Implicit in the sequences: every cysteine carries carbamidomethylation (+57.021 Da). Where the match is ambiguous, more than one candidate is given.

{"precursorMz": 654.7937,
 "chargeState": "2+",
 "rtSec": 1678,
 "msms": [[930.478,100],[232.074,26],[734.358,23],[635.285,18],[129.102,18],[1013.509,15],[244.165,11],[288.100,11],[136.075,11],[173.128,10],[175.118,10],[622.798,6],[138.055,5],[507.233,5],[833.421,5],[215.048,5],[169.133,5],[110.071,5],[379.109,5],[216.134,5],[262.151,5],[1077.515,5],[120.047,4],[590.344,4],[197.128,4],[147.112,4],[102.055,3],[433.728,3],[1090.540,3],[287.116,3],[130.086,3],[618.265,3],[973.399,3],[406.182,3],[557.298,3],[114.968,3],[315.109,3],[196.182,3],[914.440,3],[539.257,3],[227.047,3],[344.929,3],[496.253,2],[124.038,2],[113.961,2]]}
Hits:
1) ACM[Oxidation]PVVQTACR (99%)
Precursor mass error: -4.3 ppm | Intensity explained: 63% | Cleavages seen: 8 of 10 | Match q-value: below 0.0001 | Residues the ladder does not order: A1-C2, A9-C10
Labelled peaks: 175.118 (y1) | 406.182 (y3) | 507.233 (y4) | 635.285 (y5) | 734.358 (y6) | 833.421 (y7) | 930.478 (y8) | 1077.515 (y9) | 539.257 (y9²⁺) | 232.074 (b2) | 379.109 (b3) | 618.265 (y5-NH3) | 1013.509 (y9-CH4SO) | 315.109 (b3-CH4SO) | 622.798 (parent-CH4SO²⁺) | 169.133 (int(PV-CO)) | 197.128 (int(PV))

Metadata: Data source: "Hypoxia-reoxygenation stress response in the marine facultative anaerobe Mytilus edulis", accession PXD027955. Sample source (organism): Mytilus edulis. Cleaved with trypsin. Acquired on Q Exactive.